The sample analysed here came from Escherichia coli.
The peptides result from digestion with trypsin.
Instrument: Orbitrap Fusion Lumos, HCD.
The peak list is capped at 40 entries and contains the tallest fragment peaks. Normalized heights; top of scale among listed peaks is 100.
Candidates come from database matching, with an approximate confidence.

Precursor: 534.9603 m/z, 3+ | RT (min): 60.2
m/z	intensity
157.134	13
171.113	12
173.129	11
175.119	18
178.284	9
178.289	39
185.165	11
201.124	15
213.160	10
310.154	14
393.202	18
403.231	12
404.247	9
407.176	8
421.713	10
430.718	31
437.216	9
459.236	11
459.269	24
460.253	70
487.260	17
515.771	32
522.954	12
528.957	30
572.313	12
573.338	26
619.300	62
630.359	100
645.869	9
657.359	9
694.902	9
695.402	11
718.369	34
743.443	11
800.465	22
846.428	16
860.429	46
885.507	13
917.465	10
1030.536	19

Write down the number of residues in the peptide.
A total of 15 residues.

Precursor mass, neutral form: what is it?
1601.859 Da. Working: subtract the proton mass 1.00728 from the m/z, then multiply by 3.

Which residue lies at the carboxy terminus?
The residue is arginine (R).

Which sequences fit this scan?
- LSTALTVAQVC(cam)GVQR 0.99

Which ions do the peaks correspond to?
175.119 is y1 +R, 459.269 is y4 +GVQ, 619.300 is y5 +C(cam), 310.154 is y5++, 718.369 is y6 +V, 846.428 is y7 +Q, 917.465 is y8 +A, 459.236 is y8++, 201.124 is b2 +LS, 885.507 is b9, 173.129 is a2, 528.957 is prec-H2O+++

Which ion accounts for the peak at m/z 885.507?
The signal at m/z 885.507 corresponds to b9, namely the first 9 residues (LSTALTVAQ), charge 1+.